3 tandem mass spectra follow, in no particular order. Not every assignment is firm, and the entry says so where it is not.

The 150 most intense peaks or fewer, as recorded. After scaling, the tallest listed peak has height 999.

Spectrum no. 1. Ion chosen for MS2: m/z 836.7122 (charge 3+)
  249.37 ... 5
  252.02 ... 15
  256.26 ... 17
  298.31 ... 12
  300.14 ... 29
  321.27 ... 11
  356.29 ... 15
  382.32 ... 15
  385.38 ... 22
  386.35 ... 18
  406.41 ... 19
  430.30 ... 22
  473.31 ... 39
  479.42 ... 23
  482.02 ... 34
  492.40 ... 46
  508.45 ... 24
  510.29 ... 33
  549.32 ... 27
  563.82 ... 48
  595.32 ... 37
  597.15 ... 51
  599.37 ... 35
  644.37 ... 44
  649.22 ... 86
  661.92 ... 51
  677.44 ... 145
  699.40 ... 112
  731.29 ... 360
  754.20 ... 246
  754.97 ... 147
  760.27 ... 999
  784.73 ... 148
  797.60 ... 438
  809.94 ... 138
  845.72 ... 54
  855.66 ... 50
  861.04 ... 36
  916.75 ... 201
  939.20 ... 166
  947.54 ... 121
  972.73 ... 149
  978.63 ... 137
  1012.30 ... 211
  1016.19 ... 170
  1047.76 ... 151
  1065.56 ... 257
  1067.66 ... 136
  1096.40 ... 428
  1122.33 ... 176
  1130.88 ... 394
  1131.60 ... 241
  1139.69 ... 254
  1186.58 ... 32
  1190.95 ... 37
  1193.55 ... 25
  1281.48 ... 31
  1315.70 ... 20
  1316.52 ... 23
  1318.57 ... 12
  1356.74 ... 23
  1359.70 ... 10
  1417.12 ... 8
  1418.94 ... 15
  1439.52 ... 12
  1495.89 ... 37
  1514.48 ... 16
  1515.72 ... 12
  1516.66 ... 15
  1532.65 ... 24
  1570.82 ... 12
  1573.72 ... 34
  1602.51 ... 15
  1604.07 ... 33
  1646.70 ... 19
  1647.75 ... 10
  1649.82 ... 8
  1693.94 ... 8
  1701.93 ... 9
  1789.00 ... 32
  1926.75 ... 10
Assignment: not identified

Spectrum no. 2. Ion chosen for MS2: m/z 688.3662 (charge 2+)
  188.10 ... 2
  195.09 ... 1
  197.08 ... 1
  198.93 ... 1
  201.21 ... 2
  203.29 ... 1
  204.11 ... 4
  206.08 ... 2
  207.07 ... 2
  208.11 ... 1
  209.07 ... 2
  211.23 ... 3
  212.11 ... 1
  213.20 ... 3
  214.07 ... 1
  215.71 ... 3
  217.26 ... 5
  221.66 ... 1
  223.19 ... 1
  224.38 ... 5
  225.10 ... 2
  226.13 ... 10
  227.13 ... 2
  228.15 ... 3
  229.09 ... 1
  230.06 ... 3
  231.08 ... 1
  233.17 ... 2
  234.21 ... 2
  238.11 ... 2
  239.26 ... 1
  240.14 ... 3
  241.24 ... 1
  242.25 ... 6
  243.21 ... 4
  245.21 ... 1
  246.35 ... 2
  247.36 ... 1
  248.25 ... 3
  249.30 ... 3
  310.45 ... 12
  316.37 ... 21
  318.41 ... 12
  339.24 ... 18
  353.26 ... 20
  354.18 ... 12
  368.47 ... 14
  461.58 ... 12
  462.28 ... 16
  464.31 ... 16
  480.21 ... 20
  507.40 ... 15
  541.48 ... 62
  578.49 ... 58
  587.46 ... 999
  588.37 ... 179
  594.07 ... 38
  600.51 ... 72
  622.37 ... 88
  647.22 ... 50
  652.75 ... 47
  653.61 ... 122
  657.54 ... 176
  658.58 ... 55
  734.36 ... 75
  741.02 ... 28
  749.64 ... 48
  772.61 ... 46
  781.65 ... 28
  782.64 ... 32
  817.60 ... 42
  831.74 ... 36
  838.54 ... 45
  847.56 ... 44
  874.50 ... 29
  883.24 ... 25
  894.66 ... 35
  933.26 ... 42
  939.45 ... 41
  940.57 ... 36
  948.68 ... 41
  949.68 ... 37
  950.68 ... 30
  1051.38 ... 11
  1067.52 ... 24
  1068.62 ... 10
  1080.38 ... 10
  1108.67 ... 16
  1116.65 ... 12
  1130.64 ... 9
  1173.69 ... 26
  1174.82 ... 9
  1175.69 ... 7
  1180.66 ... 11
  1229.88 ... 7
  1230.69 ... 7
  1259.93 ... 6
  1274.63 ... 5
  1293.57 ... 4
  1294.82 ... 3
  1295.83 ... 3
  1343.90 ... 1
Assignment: TTPQTLSNLC(+57.02)LK
Estimated probability: 90%
Assignments: 587.46 y10^2, 734.36 y6, 647.22 y5, 847.56 y7, 948.68 y8, 939.45 b9-17, 1173.69 y10, 1174.82 y10 isotope

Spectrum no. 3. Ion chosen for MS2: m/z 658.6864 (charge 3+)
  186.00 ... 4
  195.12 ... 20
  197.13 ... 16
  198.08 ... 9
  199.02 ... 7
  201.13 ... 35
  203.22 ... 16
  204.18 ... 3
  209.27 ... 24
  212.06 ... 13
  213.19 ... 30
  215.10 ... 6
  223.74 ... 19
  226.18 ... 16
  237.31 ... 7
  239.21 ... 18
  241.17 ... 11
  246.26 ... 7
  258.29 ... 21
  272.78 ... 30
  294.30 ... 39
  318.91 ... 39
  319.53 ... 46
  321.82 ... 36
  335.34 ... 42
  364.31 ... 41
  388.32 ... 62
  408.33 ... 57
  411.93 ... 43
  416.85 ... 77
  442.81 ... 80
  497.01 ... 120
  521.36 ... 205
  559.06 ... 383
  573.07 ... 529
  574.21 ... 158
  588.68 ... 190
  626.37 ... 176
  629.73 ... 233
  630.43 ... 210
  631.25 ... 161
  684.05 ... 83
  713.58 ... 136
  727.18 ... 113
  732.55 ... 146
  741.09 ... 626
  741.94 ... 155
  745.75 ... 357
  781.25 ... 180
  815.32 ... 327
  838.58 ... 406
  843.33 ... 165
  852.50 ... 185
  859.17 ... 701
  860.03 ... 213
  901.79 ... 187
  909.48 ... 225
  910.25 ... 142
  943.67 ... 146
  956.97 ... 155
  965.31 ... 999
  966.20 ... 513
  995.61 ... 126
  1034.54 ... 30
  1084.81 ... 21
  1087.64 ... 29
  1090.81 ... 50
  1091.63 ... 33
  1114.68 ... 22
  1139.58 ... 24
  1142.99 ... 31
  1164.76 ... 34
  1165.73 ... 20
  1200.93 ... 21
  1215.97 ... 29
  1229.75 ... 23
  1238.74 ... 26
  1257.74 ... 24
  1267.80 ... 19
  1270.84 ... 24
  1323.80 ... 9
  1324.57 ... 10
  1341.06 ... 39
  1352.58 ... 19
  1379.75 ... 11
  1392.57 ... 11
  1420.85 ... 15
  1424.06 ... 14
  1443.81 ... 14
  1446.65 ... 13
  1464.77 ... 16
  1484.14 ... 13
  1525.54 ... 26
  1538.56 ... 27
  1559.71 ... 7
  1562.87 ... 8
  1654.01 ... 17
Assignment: no peptide assigned

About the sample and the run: Sample organism: Mus musculus. Digested with trypsin. Instrument for these spectra: LTQ Orbitrap Velos. Fragment tolerance: 0.5 m/z.